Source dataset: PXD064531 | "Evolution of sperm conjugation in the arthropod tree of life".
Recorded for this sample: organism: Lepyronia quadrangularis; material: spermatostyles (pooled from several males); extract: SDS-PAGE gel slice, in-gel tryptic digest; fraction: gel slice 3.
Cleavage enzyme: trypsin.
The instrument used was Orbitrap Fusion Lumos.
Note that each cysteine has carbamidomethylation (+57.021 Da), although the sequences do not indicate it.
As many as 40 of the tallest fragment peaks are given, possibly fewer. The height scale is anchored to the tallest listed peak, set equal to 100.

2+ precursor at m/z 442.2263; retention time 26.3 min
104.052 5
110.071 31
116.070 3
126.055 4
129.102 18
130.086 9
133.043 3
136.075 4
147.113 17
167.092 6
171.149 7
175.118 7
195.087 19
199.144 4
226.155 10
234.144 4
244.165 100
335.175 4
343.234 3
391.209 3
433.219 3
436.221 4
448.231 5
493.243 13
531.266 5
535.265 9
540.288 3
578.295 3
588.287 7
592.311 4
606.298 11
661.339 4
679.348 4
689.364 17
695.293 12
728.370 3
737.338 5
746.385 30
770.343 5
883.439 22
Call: HGPVGTGMK, near certain
Molecular formula: C37H62N12O11S | Calculated mass: 882.4382 Da | Mass error: -0.1 ppm | Matched intensity: 56% | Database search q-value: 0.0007 | Protein match: NADH dehydrogenase [ubiquinone] 1 beta subcomplex subunit 10 (g.48719, A0A1B6G6T3) | Position in protein: 98-106 | Neutral mass: 882.438 Da | Order not fixed by the main ion series: none
Explained peaks: 110.071 = imm(H); 746.385 = y8; 883.439 = p; 195.087 = b2; 129.102 = y1-H2O; 689.364 = y7; 147.113 = y1; 493.243 = y5; 606.298 = b7; 130.086 = y1-NH3; 588.287 = b7-H2O; 167.092 = a2; 104.052 = imm(M); 531.266 = b6-H2O; 448.231 = b5; 737.338 = b8; 436.221 = y4; 335.175 = y3; 592.311 = y6; 391.209 = b4; 433.219 = p-H2O 2+; 728.370 = y8-H2O